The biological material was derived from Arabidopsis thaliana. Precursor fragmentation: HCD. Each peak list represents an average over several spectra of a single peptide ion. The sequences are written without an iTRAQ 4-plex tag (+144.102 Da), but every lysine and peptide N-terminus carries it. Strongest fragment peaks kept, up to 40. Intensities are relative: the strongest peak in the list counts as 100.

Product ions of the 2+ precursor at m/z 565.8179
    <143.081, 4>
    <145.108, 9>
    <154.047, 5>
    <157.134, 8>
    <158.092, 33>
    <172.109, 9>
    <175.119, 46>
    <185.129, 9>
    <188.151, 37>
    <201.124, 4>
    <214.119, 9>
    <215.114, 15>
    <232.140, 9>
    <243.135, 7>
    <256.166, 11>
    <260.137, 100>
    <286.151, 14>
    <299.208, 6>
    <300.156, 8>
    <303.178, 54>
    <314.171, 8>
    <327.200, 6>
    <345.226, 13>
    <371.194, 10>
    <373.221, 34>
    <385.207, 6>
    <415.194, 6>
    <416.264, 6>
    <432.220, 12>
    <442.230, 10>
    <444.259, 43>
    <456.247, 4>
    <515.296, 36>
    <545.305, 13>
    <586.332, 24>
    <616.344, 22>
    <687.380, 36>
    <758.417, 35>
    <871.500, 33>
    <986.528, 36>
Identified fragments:
143.081: internal AA
145.108: tag ion
157.134: internal LA-28
158.092: y1-17
175.119: y1
185.129: internal LA
214.119: internal AAA
215.114: y2-17
232.140: y2
243.135: internal IE
256.166: internal LAA
260.137: b1
286.151: y3-17
303.178: y3
314.171: internal AIE
327.200: internal LAAA
345.226: a2
371.194: internal IEAG
373.221: b2
385.207: internal AAIE
415.194: y4-17
416.264: a3
432.220: y4
444.259: b3
515.296: b4
545.305: y5
586.332: b5
616.344: y6
687.380: y7
758.417: y8
871.500: y9
Leading candidate: DLAAAIEAGR, probability 99%
Theoretical neutral mass: 1129.6213 Da
Matched intensity: 85%
Bonds covered: 9 of 9
From protein: Protein RETICULATA-RELATED 4, chloroplastic (RER4, Q94CJ5)
Species: Arabidopsis thaliana